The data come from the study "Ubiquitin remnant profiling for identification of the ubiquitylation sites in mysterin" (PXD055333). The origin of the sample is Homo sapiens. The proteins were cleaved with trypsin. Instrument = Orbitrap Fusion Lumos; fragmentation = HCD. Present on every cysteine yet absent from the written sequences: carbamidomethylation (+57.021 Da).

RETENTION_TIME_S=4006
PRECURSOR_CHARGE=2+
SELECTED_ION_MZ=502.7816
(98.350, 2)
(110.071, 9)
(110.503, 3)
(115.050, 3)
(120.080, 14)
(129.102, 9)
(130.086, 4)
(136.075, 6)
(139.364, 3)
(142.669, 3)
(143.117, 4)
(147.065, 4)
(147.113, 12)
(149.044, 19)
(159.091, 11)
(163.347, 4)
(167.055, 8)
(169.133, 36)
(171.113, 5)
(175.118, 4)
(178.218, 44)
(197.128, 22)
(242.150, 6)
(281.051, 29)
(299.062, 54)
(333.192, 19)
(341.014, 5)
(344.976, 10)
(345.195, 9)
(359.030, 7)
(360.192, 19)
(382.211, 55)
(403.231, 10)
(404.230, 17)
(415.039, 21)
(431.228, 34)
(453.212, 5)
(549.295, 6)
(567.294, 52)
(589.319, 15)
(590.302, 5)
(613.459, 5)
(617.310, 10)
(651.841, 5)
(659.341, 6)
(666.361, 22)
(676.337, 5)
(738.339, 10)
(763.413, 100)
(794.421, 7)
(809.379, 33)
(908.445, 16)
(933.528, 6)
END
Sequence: AGIPVYAWK - 0.99
Formula: C50H73N11O11 | Error: -0.5 ppm | Matched intensity: 46% | Source protein: Adenosylhomocysteinase (AHCY, P23526) | Observed mass: 1003.549 Da
Peaks accounted for:
ion	m/z
y1-H2O+	129.102
y1-NH3+	130.086
imm. Y	136.075
y1+	147.113
imm. W	159.091
b3+	242.150
y2+	333.192
internal PVY	360.192
y6++	382.211
y3+	404.230
internal PVYA	431.228
y4+	567.294
internal PVYAW	617.310
y5+	666.361
y6+	763.413
y8+	933.528